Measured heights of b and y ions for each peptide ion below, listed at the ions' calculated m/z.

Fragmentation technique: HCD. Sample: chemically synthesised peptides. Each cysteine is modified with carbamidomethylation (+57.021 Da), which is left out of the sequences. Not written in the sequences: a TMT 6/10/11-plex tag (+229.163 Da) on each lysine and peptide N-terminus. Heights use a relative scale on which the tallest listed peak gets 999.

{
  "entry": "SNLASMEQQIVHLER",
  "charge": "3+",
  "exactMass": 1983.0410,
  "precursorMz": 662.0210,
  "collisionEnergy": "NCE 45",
  "masses": [175.119, 277.656, 304.162, 317.202, 327.190, 417.246, 431.245, 544.329, 554.305, 615.366, 653.373, 702.398, 766.457, 833.439, 834.430, 894.516, 962.481, 1022.574, 1090.540, 1151.617, 1218.599],
  "heights": [519, 140, 150, 180, 10, 270, 989, 999, 350, 889, 330, 909, 190, 180, 60, 90, 160, 50, 40, 30, 10],
  "assignment": ["y1", "y4++", "y2", "b1", "y5++", "y3", "b2", "b3", "y4", "b4", "y5", "b5", "y6", "b6", "y14++", "y7", "b7", "y8", "b8", "y9", "b9"]
}

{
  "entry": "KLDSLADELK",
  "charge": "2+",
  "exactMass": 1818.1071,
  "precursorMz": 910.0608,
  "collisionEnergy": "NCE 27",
  "masses": [376.276, 489.360, 587.428, 601.363, 618.402, 665.885, 700.512, 722.427, 733.429, 804.466, 815.539, 902.571, 917.551, 1004.583, 1015.655, 1086.692, 1119.609, 1201.719, 1232.694, 1330.762, 1443.846],
  "heights": [509, 350, 270, 80, 999, 60, 110, 70, 100, 110, 989, 170, 50, 749, 70, 90, 100, 579, 160, 170, 130],
  "assignment": ["y1", "y2", "b1", "b7++", "y3", "b8++", "b2", "b9++", "y4", "y5", "b3", "b4", "y6", "y7", "b5", "b6", "y8", "b7", "y9", "b8", "b9"]
}

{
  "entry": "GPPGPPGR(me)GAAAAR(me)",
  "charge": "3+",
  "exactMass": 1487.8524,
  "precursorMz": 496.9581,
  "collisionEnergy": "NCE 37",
  "masses": [189.135, 287.192, 331.209, 384.244, 402.246, 427.751, 473.283, 476.278, 480.285, 504.789, 530.305, 538.319, 544.314, 553.315, 579.833, 601.841, 615.351, 635.371, 650.870, 789.446],
  "heights": [350, 270, 20, 90, 40, 20, 30, 70, 50, 40, 290, 999, 30, 190, 130, 350, 340, 20, 260, 60],
  "assignment": ["y1", "b1", "y3", "b2", "y4", "y9++", "y5", "y10++", "b8++", "y11++", "y6", "b4", "b10++", "y12++", "b11++", "y13++", "b12++", "b5", "b13++", "b7"]
}

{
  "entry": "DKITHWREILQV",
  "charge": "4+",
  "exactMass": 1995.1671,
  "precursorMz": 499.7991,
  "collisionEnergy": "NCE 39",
  "masses": [118.086, 345.197, 351.731, 408.273, 458.797, 465.947, 508.961, 527.326, 546.656, 584.350, 620.366, 627.037, 762.938, 819.480],
  "heights": [170, 150, 130, 110, 180, 230, 999, 140, 649, 250, 50, 110, 100, 70],
  "assignment": ["y1", "b1", "b2++", "b3++", "b4++", "b7+++", "b8+++", "b5++", "b9+++", "b10+++", "b6++", "b11+++", "b8++", "b9++"]
}

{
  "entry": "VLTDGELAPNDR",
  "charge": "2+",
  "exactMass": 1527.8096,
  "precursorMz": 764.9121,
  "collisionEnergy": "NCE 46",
  "masses": [175.119, 290.146, 329.239, 404.189, 442.323, 501.242, 543.370, 572.279, 658.397, 685.363, 715.419, 814.405, 844.461, 871.427, 957.545, 986.454, 1028.583, 1087.501, 1200.585],
  "heights": [999, 90, 709, 20, 260, 280, 80, 120, 270, 140, 190, 10, 340, 280, 40, 20, 10, 20, 20],
  "assignment": ["y1", "y2", "b1", "y3", "b2", "y4", "b3", "y5", "b4", "y6", "b5", "y7", "b6", "y8", "b7", "y9", "b8", "y10", "y11"]
}

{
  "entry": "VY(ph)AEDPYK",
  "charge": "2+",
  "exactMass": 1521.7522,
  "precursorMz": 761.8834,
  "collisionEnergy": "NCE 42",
  "masses": [329.239, 376.276, 539.339, 572.268, 636.392, 643.305, 751.419, 772.348, 880.461, 887.375, 951.498, 1147.491],
  "heights": [380, 450, 130, 180, 999, 110, 40, 160, 20, 460, 20, 10],
  "assignment": ["b1", "y1", "y2", "b2", "y3", "b3", "y4", "b4", "y5", "b5", "y6", "b7"]
}

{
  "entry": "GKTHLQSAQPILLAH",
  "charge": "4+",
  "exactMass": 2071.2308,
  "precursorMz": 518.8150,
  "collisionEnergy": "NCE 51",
  "masses": [156.077, 227.114, 287.192, 294.857, 322.728, 332.552, 340.198, 373.252, 375.238, 404.248, 441.782, 453.282, 498.324, 562.353, 566.366, 605.869, 641.388, 644.450, 705.417, 745.497, 882.556],
  "heights": [759, 250, 20, 40, 60, 10, 60, 300, 30, 20, 999, 40, 210, 130, 10, 40, 20, 20, 10, 20, 20],
  "assignment": ["y1", "y2", "b1", "b4+++", "b2++", "b5+++", "y3", "b3++", "b6+++", "b7+++", "b4++", "y4", "b5++", "b6++", "y5", "b7++", "b8++", "b2", "b9++", "b3", "b4"]
}

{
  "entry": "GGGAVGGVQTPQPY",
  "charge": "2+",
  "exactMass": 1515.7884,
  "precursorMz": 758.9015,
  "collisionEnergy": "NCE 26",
  "masses": [182.081, 279.134, 287.192, 472.272, 504.245, 571.340, 605.293, 628.362, 685.383, 784.451, 912.510, 1013.558, 1238.669],
  "heights": [20, 999, 10, 90, 250, 170, 60, 70, 230, 709, 200, 509, 270],
  "assignment": ["y1", "y2", "b1", "b4", "y4", "b5", "y5", "b6", "b7", "b8", "b9", "b10", "b12"]
}

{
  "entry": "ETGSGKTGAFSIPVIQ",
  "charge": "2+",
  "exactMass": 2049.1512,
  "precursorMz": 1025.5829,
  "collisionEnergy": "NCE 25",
  "masses": [147.076, 260.160, 359.213, 456.282, 460.260, 569.366, 624.353, 697.888, 741.404, 797.946, 846.472, 896.006, 952.548, 1018.593, 1247.700, 1394.768, 1481.800, 1594.884],
  "heights": [30, 170, 30, 809, 20, 30, 20, 50, 180, 999, 60, 470, 589, 10, 10, 10, 20, 80],
  "assignment": ["y1", "y2", "b1", "y4", "b2", "y5", "b9++", "b10++", "b11++", "b12++", "b13++", "b14++", "b15++", "b6", "b9", "b10", "b11", "b12"]
}

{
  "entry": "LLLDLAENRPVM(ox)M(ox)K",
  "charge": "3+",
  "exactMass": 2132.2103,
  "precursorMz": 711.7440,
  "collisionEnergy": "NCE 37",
  "masses": [343.254, 376.276, 433.737, 456.338, 523.311, 568.810, 569.422, 634.382, 684.449, 725.391, 797.533, 868.570, 997.613, 1111.656],
  "heights": [681, 227, 91, 454, 45, 91, 227, 500, 999, 91, 227, 227, 227, 45],
  "assignment": ["b1", "y1", "y5++", "b2", "y2", "y7++", "b3", "b9++", "b4", "y10++", "b5", "b6", "b7", "b8"]
}

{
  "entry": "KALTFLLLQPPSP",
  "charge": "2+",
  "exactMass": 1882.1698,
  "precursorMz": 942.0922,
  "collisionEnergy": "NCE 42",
  "masses": [116.071, 203.103, 300.155, 397.208, 566.878, 587.428, 623.420, 658.465, 679.962, 771.549, 872.597, 1019.665, 1132.749, 1245.833, 1358.918, 1486.976],
  "heights": [160, 220, 539, 999, 769, 270, 260, 190, 20, 180, 200, 280, 320, 180, 40, 10],
  "assignment": ["y1", "y2", "y3", "y4", "b6++", "b1", "b7++", "b2", "b8++", "b3", "b4", "b5", "b6", "b7", "b8", "b9"]
}

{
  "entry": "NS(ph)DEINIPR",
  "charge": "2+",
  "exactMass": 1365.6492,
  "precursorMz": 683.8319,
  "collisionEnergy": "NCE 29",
  "masses": [175.119, 272.172, 344.213, 385.256, 499.299, 511.211, 612.383, 626.238, 741.425, 755.281, 856.452, 868.365, 982.408, 1023.451, 1095.492],
  "heights": [280, 999, 340, 280, 400, 200, 529, 519, 869, 310, 589, 220, 330, 40, 420],
  "assignment": ["y1", "y2", "b1", "y3", "y4", "b2", "y5", "b3", "y6", "b4", "y7", "b5", "b6", "y8", "b7"]
}

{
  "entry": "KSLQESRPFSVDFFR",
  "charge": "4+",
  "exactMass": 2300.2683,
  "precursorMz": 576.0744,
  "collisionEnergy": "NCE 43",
  "masses": [175.119, 294.218, 322.187, 337.734, 394.276, 429.931, 458.305, 469.256, 507.756, 522.826, 540.315, 566.342, 573.338, 584.283, 587.428, 611.681, 629.322, 644.393, 660.703, 683.351, 709.726, 757.873, 766.453, 770.383, 814.415, 857.931, 859.504, 915.603, 917.017, 1014.504],
  "heights": [929, 100, 90, 220, 300, 90, 410, 999, 50, 440, 90, 220, 60, 180, 50, 839, 250, 30, 80, 150, 40, 50, 20, 290, 20, 70, 40, 20, 130, 400],
  "assignment": ["y1", "b1++", "y2", "b2++", "b3++", "b7+++", "b4++", "y3", "y8++", "b5++", "b10+++", "b6++", "b11+++", "y4", "b1", "b12+++", "y10++", "b7++", "b13+++", "y5", "b14+++", "y12++", "b9++", "y6", "y13++", "y14++", "b11++", "b4", "b12++", "y8"]
}